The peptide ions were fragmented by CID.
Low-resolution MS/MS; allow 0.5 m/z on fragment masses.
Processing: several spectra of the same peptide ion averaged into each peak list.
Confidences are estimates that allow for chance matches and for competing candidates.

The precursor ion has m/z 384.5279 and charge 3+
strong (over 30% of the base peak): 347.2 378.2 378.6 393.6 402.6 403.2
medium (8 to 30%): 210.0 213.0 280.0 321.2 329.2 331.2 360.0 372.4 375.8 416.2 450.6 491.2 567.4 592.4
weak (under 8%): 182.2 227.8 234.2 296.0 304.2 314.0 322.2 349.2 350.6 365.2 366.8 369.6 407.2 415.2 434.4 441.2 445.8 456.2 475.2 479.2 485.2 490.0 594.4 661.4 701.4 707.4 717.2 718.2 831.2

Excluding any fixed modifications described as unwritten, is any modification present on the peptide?
Yes. What should be reported: cyclisation to pyroglutamate on Q1.

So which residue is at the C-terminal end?
Lysine (K).

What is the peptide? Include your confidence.
Q(pyro)VHPDTGISSK (confident)

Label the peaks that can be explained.
234.2 (y(2)), 321.2 (y(3)), 434.4 (y(4)), 491.2 (y(5)), 592.4 (y(6)), 707.4 (y(7)), 402.6 (y(8)++), 661.4 (b(6)), 718.2 (b(7)), 360.0 (b(7)++), 304.2 (y(3)-NH3), 701.4 (b(7)-NH3), 331.2 (b(6)++ or b(3)-NH3), 416.2 (b(8)++ or y(4)-H2O), 378.6 (p-H2O+++)

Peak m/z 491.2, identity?
That's y(5) at m/z 491.2, in other words the last 5 residues (GISSK), charge 1+.